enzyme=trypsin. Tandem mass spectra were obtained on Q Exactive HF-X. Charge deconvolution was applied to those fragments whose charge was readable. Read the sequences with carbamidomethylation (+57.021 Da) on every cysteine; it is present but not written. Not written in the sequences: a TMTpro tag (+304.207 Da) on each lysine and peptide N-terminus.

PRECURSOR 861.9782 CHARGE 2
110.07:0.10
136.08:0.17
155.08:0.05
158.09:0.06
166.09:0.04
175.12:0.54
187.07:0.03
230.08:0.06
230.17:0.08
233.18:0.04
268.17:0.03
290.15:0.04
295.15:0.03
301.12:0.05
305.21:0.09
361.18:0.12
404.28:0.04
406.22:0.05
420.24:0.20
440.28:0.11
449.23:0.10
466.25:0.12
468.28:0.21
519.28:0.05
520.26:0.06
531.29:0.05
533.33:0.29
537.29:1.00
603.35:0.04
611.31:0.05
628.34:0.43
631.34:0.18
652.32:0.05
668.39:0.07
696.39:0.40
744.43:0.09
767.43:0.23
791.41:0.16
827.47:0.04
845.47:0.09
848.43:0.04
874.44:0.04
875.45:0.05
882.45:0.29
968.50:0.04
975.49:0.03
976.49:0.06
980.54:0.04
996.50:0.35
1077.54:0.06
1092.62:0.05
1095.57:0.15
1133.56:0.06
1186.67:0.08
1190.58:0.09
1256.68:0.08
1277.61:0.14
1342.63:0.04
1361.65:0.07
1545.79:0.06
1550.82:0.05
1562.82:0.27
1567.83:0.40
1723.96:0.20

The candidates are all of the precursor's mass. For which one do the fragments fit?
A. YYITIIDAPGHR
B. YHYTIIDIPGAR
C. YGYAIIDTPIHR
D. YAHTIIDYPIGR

A, namely YYITIIDAPGHR. A count of matched b and y ions gives 11 for A, 3 for B, 3 for C and 3 for D.

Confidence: 99%
Fragment matches:
110.07 → H immonium
136.08 → Y immonium
155.08 → internal-PG
158.09 → y_1-NH3
175.12 → y_1
187.07 → internal-DA
295.15 → y_2-NH3
305.21 → intact tag
440.28 → a_1
449.23 → y_4-NH3
466.25 → y_4
468.28 → b_1
520.26 → y_5-NH3
537.29 → y_5
603.35 → a_2
628.34 → y_11++
631.34 → b_2
652.32 → y_6
744.43 → b_3
827.47 → b_4-H2O
845.47 → b_4
1092.62 → y_10
1186.67 → b_7